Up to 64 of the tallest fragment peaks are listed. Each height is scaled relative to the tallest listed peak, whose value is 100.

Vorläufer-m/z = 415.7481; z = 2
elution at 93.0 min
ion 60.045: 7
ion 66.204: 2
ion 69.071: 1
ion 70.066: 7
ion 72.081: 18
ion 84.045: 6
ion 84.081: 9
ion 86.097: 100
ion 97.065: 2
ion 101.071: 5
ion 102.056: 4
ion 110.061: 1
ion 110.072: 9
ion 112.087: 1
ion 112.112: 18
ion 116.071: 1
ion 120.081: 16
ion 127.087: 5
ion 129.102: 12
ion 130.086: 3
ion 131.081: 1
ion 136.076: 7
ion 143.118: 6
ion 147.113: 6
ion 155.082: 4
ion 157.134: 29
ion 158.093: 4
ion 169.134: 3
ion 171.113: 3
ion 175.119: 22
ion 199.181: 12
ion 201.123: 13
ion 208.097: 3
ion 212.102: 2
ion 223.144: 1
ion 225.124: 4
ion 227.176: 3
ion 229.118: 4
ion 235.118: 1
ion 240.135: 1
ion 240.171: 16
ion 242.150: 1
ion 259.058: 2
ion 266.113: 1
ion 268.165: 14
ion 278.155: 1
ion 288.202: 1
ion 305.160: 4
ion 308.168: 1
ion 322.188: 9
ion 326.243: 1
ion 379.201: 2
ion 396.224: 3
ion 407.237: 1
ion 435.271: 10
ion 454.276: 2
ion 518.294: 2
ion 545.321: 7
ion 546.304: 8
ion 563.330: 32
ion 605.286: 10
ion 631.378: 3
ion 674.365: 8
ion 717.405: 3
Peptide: LPGQFLR (95%)
Formula: C39H63N11O9; Monoisotopic mass: 829.4810 Da; Precursor mass error: +0.8 ppm; Intensity explained: 54%; Backbone bonds with an ion: 5 of 6; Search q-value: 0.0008; Protein: Nonsense-mediated mRNA decay factor (2310069G16Rik, A0ABJ3HNX3); Protein positions: 746-752; Protein's organism: Mus musculus; Residues the ladder does not order: P2-G3
Ions assigned: 175.119 y1 +R, 288.202 y2 +L, 435.271 y3 +F, 563.330 y4 +Q, 717.405 y6 +PG, 268.165 b3 +LPG, 396.224 b4 +Q, 158.093 y1-NH3, 545.321 y4-H2O, 546.304 y4-NH3, 379.201 b4-NH3, 240.171 a3, 407.237 parent-NH3++, 127.087 int PG-CO, 155.082 int PG, 70.066 P immonium, 84.045 Q-NH3 immonium, 86.097 L/I immonium, 101.071 Q immonium, 112.087 R-NH3 immonium, 120.081 F immonium

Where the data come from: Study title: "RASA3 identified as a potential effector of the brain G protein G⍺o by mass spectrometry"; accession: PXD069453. The sample material stems from Mus musculus. Digestion: trypsin. Instrument: Q Exactive Plus.